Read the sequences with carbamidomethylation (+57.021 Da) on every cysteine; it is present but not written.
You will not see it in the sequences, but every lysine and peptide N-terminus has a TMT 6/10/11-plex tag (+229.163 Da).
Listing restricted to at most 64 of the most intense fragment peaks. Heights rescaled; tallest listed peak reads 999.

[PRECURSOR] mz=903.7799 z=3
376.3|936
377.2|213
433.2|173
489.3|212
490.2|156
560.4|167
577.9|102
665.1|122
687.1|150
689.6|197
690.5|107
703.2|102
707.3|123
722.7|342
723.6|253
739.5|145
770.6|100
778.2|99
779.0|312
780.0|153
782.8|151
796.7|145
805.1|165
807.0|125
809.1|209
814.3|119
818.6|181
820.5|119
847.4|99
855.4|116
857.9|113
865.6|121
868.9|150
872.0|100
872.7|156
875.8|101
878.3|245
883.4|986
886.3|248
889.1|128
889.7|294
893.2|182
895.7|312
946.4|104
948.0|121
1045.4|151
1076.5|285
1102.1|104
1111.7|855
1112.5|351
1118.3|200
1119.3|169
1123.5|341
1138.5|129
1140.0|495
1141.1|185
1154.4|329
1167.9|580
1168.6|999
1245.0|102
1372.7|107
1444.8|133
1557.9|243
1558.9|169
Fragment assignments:
y1 +K: 376.3
y2 +I: 489.3
y3 +A: 560.4
y4 +E: 689.6
y5 +E: 818.6
y13^2: 895.7
y18^2: 1123.5
b10: 1372.7
b10^2: 687.1
b11^2 +A: 722.7
b12^2 +L: 779.0
b15^2 +GDY: 946.4
b19^2: 1167.9
b18-H2O^2: 1102.1
y1 isotope: 377.2
y4 isotope: 690.5
Peptide matches:
1) AYGNLGDCYEALGDYEEAIK - 90%
Theoretical neutral mass: 2708.3045 Da | Explained intensity: 29% | Bonds covered: 10 of 19 | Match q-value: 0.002 | Organism: Homo sapiens | Residues the ladder does not order: A1-Y2, G3-D7, C8-E10, G13-Y15

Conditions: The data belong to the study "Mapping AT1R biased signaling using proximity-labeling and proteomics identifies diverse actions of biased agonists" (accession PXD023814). The sample analysed here came from Homo sapiens. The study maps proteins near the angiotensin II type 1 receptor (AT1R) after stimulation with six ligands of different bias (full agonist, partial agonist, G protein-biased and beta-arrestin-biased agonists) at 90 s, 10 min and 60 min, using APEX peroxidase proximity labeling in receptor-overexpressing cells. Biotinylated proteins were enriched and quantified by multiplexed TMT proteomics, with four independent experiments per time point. Sample conditions: material: cells (streptavidin-enriched proximity-labeled proteins); genotype: doxycycline-inducible AT1R-APEX overexpression; extract: biotin-streptavidin enrichment; method: TMT multiplexed labeling, Orbitrap. Protease used: trypsin. Fragmentation type: CID. Fragment m/z values are accurate only to about 0.5.